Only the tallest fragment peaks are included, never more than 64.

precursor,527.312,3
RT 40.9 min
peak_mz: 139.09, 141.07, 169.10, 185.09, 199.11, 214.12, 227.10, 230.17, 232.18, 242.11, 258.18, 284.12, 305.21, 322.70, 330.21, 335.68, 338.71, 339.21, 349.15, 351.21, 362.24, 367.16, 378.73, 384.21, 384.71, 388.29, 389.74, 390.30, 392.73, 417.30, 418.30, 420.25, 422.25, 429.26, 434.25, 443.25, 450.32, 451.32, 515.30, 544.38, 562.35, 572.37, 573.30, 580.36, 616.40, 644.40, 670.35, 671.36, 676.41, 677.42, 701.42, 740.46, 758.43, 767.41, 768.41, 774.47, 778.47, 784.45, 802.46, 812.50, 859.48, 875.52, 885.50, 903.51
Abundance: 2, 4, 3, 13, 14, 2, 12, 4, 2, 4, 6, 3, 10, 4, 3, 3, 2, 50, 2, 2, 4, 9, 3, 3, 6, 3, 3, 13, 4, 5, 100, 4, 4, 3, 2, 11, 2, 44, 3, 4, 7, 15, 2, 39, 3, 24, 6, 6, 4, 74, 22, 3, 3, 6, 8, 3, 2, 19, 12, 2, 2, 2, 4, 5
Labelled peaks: 451.32: y(1)+ +K[TMTpro], 580.36: y(2)+ +E, 677.42: y(3)+ +P, 339.21: y(3)++, 778.47: y(4)+ +T, 389.74: y(4)++, 418.30: b(1)+ +[TMTpro]-L, 644.40: b(3)+ +PE, 701.42: b(4)+ +G, 802.46: b(5)+ +T, 903.51: b(6)+ +T, 562.35: y(2)-H2O+, 330.21: y(3)-H2O++, 573.30: y(8)-NH3++, 784.45: b(5)-H2O+, 885.50: b(6)-H2O+, 390.30: a(1)+, 616.40: a(3)+, 774.47: a(5)+, 875.52: a(6)+, 199.11: int TP, 227.10: int PE, 284.12: int PEG, 305.21: tag ion
Suggested sequence: [TMTpro]-LPEGTTPEK[TMTpro]
Posterior probability: 99%
Modifications: a TMTpro tag on the N-terminus and a TMTpro tag on K9 | Elemental formula: C58[13C]14H120N12[15N]4O22 | Cleavages seen: 7 of 8 | Organism: Mus musculus | Observed mass: 1578.914 Da | Residues the ladder does not order: P2-E3

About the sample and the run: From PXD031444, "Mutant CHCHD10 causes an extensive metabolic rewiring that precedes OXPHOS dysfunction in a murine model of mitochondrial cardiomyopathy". The origin of the sample is Mus musculus. Protein cleavage by trypsin. The instrument was Orbitrap Fusion Lumos, and the fragmentation method was HCD.